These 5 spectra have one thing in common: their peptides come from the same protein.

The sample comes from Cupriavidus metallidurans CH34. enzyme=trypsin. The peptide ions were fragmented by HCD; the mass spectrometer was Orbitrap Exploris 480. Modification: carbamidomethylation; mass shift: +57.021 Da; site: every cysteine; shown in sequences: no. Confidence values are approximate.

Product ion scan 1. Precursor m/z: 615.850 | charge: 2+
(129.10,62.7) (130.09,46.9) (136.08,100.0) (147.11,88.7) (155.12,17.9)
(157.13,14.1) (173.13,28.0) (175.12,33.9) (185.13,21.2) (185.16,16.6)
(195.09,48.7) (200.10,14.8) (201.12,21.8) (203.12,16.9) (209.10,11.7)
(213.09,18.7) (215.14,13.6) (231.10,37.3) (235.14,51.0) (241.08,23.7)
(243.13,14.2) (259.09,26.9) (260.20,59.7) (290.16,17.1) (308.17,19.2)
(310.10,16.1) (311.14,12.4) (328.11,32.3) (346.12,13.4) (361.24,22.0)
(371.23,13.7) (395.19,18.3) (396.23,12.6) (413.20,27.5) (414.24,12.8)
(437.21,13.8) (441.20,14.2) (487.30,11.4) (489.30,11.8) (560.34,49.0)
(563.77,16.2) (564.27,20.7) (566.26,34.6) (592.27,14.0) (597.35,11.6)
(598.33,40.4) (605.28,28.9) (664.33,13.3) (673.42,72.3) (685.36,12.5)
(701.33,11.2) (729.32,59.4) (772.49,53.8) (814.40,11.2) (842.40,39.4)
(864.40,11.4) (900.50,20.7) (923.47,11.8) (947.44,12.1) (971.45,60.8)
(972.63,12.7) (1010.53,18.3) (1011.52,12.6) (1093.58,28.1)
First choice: EESLVIAQTLK, 99%
Interpreted peaks: 147.11 [y1+], 673.42 [y6+], 129.10 [y1-H2O+], 260.20 [y2+], 772.49 [y7+], 560.34 [y5+], 130.09 [y1-NH3+], 231.10 [a2+], 328.11 [b3-H2O+], 259.09 [b2+], 241.08 [b2-H2O+], 361.24 [y3+], 441.20 [b4-H2O+], 346.12 [b3+], 489.30 [y4+]

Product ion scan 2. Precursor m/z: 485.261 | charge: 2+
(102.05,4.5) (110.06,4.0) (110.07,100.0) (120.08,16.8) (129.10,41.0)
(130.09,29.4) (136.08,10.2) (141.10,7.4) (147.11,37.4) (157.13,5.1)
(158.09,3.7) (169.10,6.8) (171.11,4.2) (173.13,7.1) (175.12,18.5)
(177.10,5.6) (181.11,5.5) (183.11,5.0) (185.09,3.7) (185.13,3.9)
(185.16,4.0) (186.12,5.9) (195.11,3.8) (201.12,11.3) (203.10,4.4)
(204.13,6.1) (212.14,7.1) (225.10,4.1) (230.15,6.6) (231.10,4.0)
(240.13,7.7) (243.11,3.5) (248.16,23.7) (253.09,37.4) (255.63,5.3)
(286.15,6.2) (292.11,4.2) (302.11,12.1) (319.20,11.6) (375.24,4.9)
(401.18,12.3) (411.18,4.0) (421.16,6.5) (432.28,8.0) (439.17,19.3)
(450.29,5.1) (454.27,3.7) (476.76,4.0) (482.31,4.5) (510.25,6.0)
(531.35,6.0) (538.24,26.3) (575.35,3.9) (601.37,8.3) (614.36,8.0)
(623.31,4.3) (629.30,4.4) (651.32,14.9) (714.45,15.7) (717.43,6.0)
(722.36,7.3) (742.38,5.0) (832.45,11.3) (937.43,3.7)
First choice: HDWVLATK, 99%
Interpreted peaks: 110.07 [immonium H], 129.10 [y1-H2O+], 253.09 [b2+], 147.11 [y1+], 130.09 [y1-NH3+], 538.24 [b4+], 248.16 [y2+], 439.17 [b3+], 651.32 [b5+], 401.18 [DWV internal], 302.11 [DW internal], 319.20 [y3+], 832.45 [y7+], 432.28 [y4+], 722.36 [b6+], 230.15 [y2-H2O+], 421.16 [b3-H2O+], 286.15 [WV internal], 510.25 [a4+], 717.43 [y6+], 531.35 [y5+], 157.13 [LA-CO internal], 225.10 [a2+], 411.18 [a3+], 185.13 [LA internal]

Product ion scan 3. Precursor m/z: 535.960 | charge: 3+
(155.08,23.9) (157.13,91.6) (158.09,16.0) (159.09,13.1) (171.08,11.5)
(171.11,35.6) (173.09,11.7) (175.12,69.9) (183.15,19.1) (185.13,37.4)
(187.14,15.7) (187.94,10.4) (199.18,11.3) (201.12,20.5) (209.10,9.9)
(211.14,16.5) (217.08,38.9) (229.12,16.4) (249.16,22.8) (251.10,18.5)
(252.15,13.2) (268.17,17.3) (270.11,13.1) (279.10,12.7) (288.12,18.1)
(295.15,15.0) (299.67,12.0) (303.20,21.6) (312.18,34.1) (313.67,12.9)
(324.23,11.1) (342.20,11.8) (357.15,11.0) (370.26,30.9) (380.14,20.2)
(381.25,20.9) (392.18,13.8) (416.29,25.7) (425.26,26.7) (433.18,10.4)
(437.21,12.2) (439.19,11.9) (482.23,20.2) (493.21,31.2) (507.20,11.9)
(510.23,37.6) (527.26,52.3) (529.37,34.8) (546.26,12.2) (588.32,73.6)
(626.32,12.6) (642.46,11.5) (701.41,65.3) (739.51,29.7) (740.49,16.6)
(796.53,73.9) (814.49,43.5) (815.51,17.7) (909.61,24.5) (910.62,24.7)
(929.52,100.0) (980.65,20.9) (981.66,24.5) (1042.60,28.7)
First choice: LATDYIDILYLHR, 99%
Interpreted peaks: 929.52 [y7+], 157.13 [a2+], 588.32 [y4+], 175.12 [y1+], 701.41 [y5+], 814.49 [y6+], 185.13 [b2+], 312.18 [y2+], 1042.60 [y8+], 425.26 [y3+], 380.14 [TDY internal], 288.12 [ATD internal], 268.17 [b3-H2O+], 158.09 [y1-NH3+], 295.15 [y2-NH3+], 392.18 [DYI internal], 270.11 [ATD-H2O internal], 546.26 [b5-H2O+], 507.20 [DYID internal]

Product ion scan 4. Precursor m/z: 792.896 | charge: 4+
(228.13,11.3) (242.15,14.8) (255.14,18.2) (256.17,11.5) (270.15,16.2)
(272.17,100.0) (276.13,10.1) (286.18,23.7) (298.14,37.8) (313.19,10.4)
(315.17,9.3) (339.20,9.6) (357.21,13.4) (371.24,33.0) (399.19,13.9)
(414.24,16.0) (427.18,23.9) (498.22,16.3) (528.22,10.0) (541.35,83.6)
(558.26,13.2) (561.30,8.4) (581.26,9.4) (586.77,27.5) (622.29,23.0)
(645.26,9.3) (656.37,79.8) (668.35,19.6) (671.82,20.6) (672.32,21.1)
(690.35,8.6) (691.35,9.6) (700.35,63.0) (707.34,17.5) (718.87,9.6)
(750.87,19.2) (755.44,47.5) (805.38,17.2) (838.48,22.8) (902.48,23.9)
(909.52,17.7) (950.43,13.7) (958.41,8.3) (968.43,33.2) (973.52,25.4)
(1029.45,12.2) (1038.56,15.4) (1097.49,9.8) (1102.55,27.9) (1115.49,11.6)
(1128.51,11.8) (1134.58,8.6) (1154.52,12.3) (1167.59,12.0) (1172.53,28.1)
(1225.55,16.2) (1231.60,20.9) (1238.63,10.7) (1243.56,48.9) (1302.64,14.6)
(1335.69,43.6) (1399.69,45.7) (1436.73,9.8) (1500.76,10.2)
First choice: TLAQFEDYFGAVAAAITPAEEAM(ox)VDGLVPR, 99%
Interpreted peaks: 272.17 [y2+], 541.35 [y5+], 656.37 [y6+], 700.35 [y13++], 1243.56 [b11+], 755.44 [y7+], 1399.69 [y13+], 1335.69 [y13-CH4SO+], 298.14 [PAE internal], 968.43 [b8+], 371.24 [y3+], 1172.53 [b10+], 1102.55 [y10+], 973.52 [y9+], 902.48 [y8+], 427.18 [PAEE internal], 286.18 [b3+], 838.48 [y8-CH4SO+], 1231.60 [y11+], 668.35 [y13-CH4SO++], 750.87 [y14++], 255.14 [y2-NH3+], 909.52 [y9-CH4SO+], 805.38 [b7+], 498.22 [PAEEA internal], 270.15 [TPA internal], 1225.55 [b11-H2O+], 414.24 [b4+], 1038.56 [y10-CH4SO+], 242.15 [AVA internal], 1302.64 [y12+], 399.19 [TPAE internal], 950.43 [b8-H2O+], 357.21 [AAIT internal], 1154.52 [b10-H2O+], 1167.59 [y11-CH4SO+], 256.17 [AAI internal], 228.13 [GAV internal], 313.19 [LAQ internal], 276.13 [QF internal], 1097.49 [b9-H2O+], 1436.73 [y14-CH4SO+], 691.35 [y13-H2O++], 645.26 [PAEEAM(ox) internal], 690.35 [b6+], 561.30 [b5+]

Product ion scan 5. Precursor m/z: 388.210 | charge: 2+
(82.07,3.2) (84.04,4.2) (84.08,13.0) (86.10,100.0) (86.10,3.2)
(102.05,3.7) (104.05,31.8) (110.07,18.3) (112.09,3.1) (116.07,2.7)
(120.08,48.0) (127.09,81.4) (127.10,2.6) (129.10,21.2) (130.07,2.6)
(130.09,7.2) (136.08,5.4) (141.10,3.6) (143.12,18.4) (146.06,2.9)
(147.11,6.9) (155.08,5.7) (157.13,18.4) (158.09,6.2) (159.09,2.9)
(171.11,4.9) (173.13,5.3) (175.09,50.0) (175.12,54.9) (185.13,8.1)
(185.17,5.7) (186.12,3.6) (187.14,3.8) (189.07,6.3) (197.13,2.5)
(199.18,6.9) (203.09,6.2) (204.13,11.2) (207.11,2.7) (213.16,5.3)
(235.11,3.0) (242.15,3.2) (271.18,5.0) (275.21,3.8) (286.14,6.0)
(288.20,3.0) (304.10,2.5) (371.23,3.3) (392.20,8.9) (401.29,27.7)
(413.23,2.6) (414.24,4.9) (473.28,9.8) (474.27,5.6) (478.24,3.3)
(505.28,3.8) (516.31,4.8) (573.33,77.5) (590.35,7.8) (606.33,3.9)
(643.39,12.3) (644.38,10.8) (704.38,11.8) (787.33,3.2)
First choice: AMGDLIR, 99%
Interpreted peaks: 86.10 [immonium L/I], 573.33 [y5+], 175.12 [y1+], 175.09 [a2+], 104.05 [immonium M], 401.29 [y3+], 704.38 [y6+], 189.07 [MG internal], 158.09 [y1-NH3+], 203.09 [b2+], 286.14 [GDL internal], 271.18 [y2-NH3+], 516.31 [y4+], 112.09 [immonium R-NH3], 288.20 [y2+]

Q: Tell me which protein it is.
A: Aldo/keto oxidoreductase, NADP-binding (mocA, Q1LAP0).

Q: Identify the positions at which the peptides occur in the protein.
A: HDWVLATK (76-83), LATDYIDILYLHR (113-125), AMGDLIR (138-144), EESLVIAQTLK (246-256), TLAQFEDYFGAVAAAITPAEEAMVDGLVPR (289-318).

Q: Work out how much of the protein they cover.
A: Covered residues: 69/341 (20%).